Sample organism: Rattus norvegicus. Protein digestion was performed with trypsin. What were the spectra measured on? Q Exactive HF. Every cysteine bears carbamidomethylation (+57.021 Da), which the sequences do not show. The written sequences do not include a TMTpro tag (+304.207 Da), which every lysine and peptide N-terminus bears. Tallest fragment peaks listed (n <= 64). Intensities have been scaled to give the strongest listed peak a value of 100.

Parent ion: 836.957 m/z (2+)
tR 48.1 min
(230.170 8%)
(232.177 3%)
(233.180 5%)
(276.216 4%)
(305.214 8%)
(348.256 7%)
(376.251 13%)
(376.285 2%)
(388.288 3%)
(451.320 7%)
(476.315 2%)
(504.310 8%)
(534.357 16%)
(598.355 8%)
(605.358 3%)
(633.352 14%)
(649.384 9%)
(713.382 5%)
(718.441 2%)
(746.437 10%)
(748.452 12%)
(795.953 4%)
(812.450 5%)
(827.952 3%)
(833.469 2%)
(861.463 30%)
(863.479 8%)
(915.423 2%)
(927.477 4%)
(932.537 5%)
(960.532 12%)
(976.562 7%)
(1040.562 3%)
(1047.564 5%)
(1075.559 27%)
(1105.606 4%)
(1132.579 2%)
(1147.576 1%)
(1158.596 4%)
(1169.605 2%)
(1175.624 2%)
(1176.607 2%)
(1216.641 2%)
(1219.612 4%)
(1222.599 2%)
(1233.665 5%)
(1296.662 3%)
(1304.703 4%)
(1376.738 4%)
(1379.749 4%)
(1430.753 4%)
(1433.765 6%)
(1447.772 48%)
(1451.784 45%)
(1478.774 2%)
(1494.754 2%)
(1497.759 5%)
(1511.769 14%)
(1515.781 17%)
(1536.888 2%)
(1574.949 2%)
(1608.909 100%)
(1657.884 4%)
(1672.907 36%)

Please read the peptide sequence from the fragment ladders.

The neutral mass calculated from the precursor m/z 836.957 and charge 2+ is 1671.899 Da.

Reading from the C-terminal end, the y series starts at water plus a proton (19.018):
y1 451.320: +432.302 = K(+304.21)
y2 598.355: +147.035 = M(+15.99)
y3 713.382: +115.027 = D
y4 812.450: +99.068 = V
y5 927.477: +115.027 = D
y6 1040.562: +113.085 = L/I
y7 1169.605: +129.043 = E
Last y -> MH+ (whole peptide): 503.30 = a gap that fits A + Q, after taking off the terminal +304.21 (order open)

With a proton (1.007) as the starting point, the b ladder from the N-terminus reads:
b1 376.251: +375.244 = A with the terminal +304.21
b2 504.310: +128.059 = Q
b3 633.352: +129.042 = E
b4 746.437: +113.085 = L/I
b5 861.463: +115.026 = D
b6 960.532: +99.069 = V
b7 1075.559: +115.027 = D
b8 1222.599: +147.040 = M(+15.99)
Whole peptide (MH+, less water) minus the last b ion: 432.30 = K(+304.21)

Matched to AQELDVDM[+15.9949]K, 1671.900 Da calc. Caveat: nothing in these steps tells L from I.

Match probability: 99%
Peaks accounted for:
1672.907 precursor
861.463 b5
1075.559 b7
534.357 y2-CH4SO
633.352 b3
376.251 b1
960.532 b6
748.452 y4-CH4SO
746.437 b4
649.384 y3-CH4SO
863.479 y5-CH4SO
504.310 b2
305.214 intact tag
598.355 y2
451.320 y1
976.562 y6-CH4SO
348.256 a1
932.537 a6
812.450 y4
1047.564 a7
713.382 y3
1233.665 y8-CH4SO
1105.606 y7-CH4SO
1158.596 b8-CH4SO
927.477 y5
605.358 a3
1040.562 y6
827.952 precursor-H2O^2
718.441 a4
833.469 a5
476.315 a2
1222.599 b8
1169.605 y7